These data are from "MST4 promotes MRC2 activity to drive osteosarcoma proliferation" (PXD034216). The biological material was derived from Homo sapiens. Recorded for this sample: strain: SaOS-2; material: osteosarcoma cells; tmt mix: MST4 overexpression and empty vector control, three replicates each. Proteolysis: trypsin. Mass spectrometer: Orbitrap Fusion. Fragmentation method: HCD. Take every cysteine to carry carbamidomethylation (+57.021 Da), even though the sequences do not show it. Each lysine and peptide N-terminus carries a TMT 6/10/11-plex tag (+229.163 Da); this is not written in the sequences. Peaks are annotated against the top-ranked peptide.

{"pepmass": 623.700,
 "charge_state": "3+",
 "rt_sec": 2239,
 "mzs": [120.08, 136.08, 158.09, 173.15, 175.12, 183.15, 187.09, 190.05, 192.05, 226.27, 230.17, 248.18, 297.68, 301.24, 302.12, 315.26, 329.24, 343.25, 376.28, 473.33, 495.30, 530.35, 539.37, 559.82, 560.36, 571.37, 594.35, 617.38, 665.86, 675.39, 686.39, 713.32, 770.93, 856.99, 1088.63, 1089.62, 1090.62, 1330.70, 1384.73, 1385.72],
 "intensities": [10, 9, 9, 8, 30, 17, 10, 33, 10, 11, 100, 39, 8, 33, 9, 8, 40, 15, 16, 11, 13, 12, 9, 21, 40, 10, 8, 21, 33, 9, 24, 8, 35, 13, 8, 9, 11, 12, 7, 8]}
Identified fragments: 175.12: y1+ +R, 495.30: y7++, 559.82: y8++ +E, 1330.70: y10+ +PD, 665.86: y10++, 770.93: y12++ +PL, 329.24: b1+ +V, 539.37: b3+ +PL, 158.09: y1-NH3+, 301.24: a1+, 230.17: cleaved tag
Call: VPLPDEGKEVATR
Confidence: 90%
Modified residues: only the fixed ones
Cleavages seen: 5 of 12
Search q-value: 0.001
Protein: Tyrosine-protein phosphatase non-receptor type 21 (PTPN21, Q16825)
Location: 865-877
Protein's organism: Homo sapiens
Observed mass: 1868.078 Da